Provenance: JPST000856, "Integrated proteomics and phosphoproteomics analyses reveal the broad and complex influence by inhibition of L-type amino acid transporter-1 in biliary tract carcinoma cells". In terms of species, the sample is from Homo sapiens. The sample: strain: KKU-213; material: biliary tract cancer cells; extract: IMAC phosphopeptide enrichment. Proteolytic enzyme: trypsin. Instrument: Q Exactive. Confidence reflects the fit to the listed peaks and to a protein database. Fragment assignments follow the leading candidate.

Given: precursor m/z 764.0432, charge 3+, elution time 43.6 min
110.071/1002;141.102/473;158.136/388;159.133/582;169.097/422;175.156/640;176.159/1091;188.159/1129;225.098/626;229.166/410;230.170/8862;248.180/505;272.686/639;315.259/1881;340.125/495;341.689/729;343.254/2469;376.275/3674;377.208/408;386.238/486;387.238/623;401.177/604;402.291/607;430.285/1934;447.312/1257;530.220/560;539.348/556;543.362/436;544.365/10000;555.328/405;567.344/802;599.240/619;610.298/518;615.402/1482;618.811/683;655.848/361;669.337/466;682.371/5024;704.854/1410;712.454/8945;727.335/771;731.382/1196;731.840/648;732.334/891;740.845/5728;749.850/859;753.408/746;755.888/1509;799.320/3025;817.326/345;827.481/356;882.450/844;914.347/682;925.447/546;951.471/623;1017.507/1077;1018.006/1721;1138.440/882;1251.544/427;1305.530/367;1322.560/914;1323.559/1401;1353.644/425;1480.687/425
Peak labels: 376.275: y1 +K(+229.16), 447.312: y2 +A, 544.365: y3 +P, 272.686: y3++, 615.402: y4 +A, 712.454: y5 +P, 827.481: y6 +D, 343.254: b1 +(+229.16)-L, 430.285: b2 +S, 567.344: b3 +H, 682.371: b4 +D, 341.689: b4++, 753.408: b5 +A, 377.208: b5++, 882.450: b6 +E, 655.848: y10-H3PO4++, 755.888: y12-H3PO4++, 925.447: y15-H3PO4++, 951.471: b7-H3PO4, 618.811: b9-H3PO4++, 1480.687: b11-H3PO4, 740.845: b11-H3PO4++, 315.259: a1, 402.291: a2, 539.348: a3, 731.382: parent-H3PO4+++, 141.102: internal PA-CO, 169.097: internal PA, 225.098: internal SH, 340.125: internal SHD, 401.177: internal RED, 530.220: internal ERED, 110.071: immonium H, 230.170: intact tag
Peptide candidates:
* (+229.16)-LSHDAES(+79.97)EREDPAPAK(+229.16) [confident]
Modifications: a TMT 6/10/11-plex tag on the N-terminus, phosphorylation on S7 and a TMT 6/10/11-plex tag on K16 | Chemical formula: C88[13C]8H155N24[15N]2O36P | Calculated monoisotopic mass: 2289.1044 Da | Intensity explained: 73% | Backbone bonds with an ion: 12 of 15 | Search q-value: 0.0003 | Source protein: Ras-responsive element-binding protein 1 (RREB1, Q92766) | Residues whose order the peaks leave open: S7-E10